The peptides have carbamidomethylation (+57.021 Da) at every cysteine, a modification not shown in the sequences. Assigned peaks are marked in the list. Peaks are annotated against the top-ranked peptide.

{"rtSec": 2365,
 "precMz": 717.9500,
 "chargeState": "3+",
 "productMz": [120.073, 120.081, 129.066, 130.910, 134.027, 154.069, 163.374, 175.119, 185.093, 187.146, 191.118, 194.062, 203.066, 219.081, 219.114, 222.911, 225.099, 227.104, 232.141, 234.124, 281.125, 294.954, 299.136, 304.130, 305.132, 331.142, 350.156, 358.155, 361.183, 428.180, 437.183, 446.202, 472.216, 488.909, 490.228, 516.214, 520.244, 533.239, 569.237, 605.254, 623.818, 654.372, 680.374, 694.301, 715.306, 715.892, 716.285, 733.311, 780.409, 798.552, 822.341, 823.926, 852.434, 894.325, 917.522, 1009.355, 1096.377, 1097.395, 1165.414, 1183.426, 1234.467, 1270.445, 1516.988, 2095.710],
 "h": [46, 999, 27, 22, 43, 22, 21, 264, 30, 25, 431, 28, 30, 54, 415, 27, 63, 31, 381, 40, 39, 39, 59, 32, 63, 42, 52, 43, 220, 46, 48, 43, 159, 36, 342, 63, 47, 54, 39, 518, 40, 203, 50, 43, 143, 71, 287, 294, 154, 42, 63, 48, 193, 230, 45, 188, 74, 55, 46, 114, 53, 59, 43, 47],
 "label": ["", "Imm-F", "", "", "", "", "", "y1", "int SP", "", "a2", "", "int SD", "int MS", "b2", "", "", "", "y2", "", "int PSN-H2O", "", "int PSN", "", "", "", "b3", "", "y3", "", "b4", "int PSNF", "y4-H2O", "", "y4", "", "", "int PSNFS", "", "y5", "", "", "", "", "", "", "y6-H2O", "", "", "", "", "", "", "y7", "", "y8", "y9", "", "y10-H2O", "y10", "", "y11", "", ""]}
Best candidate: FAMSPSNFSSSDCQ(+0.98)DEEGR
Estimated probability: 0.99
Mods: deamidation on Q14 | Calculated mass: 2150.8157 Da | Intensity explained: 68% | Organism: Homo sapiens | Neutral mass: 2150.828 Da | Order not shown by the fragments: F1-A2, P5-F8, C13-Q14

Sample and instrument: Species: Homo sapiens. Enzyme: trypsin. The spectra were recorded with HCD fragmentation.